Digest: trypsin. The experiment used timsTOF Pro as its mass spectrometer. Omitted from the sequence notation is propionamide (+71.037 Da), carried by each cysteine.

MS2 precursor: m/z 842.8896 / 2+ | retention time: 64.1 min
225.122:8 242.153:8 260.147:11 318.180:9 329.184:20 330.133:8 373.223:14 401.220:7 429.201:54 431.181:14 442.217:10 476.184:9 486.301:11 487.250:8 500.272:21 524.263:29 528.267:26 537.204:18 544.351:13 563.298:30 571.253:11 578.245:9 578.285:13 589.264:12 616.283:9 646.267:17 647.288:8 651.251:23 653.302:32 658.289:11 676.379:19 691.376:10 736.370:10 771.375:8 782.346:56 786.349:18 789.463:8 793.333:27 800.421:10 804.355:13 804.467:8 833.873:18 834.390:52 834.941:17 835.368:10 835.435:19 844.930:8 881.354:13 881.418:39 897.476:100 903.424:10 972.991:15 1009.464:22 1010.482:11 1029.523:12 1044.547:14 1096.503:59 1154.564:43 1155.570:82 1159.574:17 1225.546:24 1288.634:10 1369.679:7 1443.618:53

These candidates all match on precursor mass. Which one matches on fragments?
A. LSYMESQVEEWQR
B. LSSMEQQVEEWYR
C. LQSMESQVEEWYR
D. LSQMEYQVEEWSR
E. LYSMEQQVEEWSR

C. For the b and y ions, the match counts are 1 for A, 8 for B, 14 for C, 5 for D and 1 for E.

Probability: 0.99
Peak identities:
mz,ion
1096.503,y(8)
782.346,y(5)
1443.618,y(11)
881.418,y(6)
653.302,y(4)
524.263,y(3)
1225.546,y(9)
1009.464,y(7)
329.184,b(3)
833.873,precursor-H2O++
786.349,y(12)++
804.355,b(7)
589.264,b(5)
658.289,b(6)-H2O
571.253,b(5)-H2O
903.424,b(8)
442.217,b(4)-H2O
476.184,int. QSME
242.153,b(2)
225.122,b(2)-NH3
Apparently also in the isolation window: VDVDVPDVNIEGPDAK (2+, m/z 841.42): b(4) 429.201, y(5) 487.250, b(5) 528.267, y(11) 1154.564